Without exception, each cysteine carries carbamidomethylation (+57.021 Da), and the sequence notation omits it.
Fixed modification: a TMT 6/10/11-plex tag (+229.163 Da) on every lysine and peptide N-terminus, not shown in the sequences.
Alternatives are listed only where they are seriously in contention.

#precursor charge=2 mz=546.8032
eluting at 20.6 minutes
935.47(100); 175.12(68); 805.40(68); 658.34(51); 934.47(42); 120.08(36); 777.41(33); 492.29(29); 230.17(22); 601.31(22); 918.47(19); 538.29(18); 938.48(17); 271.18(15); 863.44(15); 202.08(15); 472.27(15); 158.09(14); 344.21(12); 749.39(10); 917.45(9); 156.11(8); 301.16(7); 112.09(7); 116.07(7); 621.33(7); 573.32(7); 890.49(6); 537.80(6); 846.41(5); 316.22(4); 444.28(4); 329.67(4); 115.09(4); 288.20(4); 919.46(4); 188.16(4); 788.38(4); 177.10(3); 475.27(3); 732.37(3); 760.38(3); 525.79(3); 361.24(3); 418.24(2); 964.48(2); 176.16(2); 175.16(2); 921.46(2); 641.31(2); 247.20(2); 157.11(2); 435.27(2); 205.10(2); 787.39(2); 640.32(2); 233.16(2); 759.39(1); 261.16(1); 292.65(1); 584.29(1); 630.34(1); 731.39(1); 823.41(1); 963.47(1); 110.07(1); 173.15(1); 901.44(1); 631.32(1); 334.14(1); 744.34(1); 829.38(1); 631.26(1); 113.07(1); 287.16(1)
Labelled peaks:
112.09 immonium R-NH3
120.08 immonium F
157.11 y1-H2O
158.09 y1-NH3
175.12 y1
177.10 int GF-CO
205.10 int GF
230.17 whole tag
233.16 int FL-CO
261.16 int FL
271.18 y2-NH3
288.20 y2
316.22 a1
334.14 int EGF
344.21 b1
418.24 y3-NH3
435.27 y3
444.28 a2
472.27 b2
475.27 y4-NH3
492.29 y4
537.80 precursor-H2O^2+
538.29 precursor-NH3^2+
573.32 a3
584.29 b3-NH3
601.31 b3
621.33 y5
630.34 a4
640.32 b4-H2O
641.31 b4-NH3
658.34 b4
731.39 y6-H2O
732.37 y6-NH3
749.39 y6
777.41 a5
787.39 b5-H2O
788.38 b5-NH3
805.40 b5
First choice: NQEGFLR, 0.99
Elemental formula: C45[13C]4H78N13[15N]O14
Calculated mass: 1091.5926 Da
Explained intensity: 62%
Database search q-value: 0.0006
Neutral mass: 1091.592 Da

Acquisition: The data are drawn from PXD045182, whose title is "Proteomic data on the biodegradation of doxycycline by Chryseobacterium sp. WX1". Species sampled: Chryseobacterium sp. P567. Recorded for this sample: strain: WX1; material: cells; time: 24 h; medium: doxycycline degradation medium. The enzyme used for digestion was trypsin. Mass spectrometer Orbitrap Exploris 480, fragmentation HCD.